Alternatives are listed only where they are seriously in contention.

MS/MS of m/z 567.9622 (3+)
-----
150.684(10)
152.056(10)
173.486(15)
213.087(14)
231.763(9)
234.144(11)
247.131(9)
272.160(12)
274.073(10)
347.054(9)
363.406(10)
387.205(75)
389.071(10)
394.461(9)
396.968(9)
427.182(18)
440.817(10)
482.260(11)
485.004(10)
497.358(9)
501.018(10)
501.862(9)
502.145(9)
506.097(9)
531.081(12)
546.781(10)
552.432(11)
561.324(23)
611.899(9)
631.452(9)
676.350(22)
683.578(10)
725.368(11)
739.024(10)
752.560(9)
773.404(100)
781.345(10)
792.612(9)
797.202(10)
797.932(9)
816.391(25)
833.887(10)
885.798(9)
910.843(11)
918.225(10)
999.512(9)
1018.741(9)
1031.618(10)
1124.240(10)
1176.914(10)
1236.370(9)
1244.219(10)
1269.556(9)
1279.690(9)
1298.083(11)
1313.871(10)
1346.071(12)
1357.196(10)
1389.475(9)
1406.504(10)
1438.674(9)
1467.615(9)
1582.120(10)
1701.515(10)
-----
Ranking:
  VATLNMADIPDVDLSK (very likely, 90%)
PTMs: none | Chemical formula: C73H124N18O26S | Monoisotopic mass: 1700.8655 Da | Bond coverage: 6 of 15 | Organism: Chlamydomonas reinhardtii | Order taken from the database: V1-T3, L4-D8, V12-L14, S15-K16
Assigned peaks:
-----
150.684(10) = ?
152.056(10) = ?
173.486(15) = ?
213.087(14) = ?
231.763(9) = ?
234.144(11) = y2
247.131(9) = ?
272.160(12) = b3
274.073(10) = ?
347.054(9) = ?
363.406(10) = ?
387.205(75) = y7 2+
389.071(10) = ?
394.461(9) = ?
396.968(9) = ?
427.182(18) = int. PDVD
440.817(10) = ?
482.260(11) = b5-NH3
485.004(10) = ?
497.358(9) = ?
501.018(10) = ?
501.862(9) = ?
502.145(9) = ?
506.097(9) = ?
531.081(12) = ?
546.781(10) = ?
552.432(11) = ?
561.324(23) = y5
611.899(9) = ?
631.452(9) = ?
676.350(22) = y6
683.578(10) = ?
725.368(11) = ?
739.024(10) = ?
752.560(9) = ?
773.404(100) = y7
781.345(10) = ?
792.612(9) = ?
797.202(10) = ?
797.932(9) = ?
816.391(25) = b8
833.887(10) = ?
885.798(9) = ?
910.843(11) = ?
918.225(10) = ?
999.512(9) = ?
1018.741(9) = ?
1031.618(10) = ?
1124.240(10) = ?
1176.914(10) = ?
1236.370(9) = ?
1244.219(10) = ?
1269.556(9) = ?
1279.690(9) = ?
1298.083(11) = ?
1313.871(10) = ?
1346.071(12) = ?
1357.196(10) = ?
1389.475(9) = ?
1406.504(10) = ?
1438.674(9) = ?
1467.615(9) = ?
1582.120(10) = ?
1701.515(10) = ?
-----

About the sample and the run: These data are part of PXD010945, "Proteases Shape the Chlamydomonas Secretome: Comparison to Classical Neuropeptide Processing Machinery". Species: Chlamydomonas reinhardtii. Sample conditions: material: soluble secretome of mating gametes; extract: SDS-PAGE gel slice, tryptic digest. Digestion: trypsin. MS used: Orbitrap Fusion.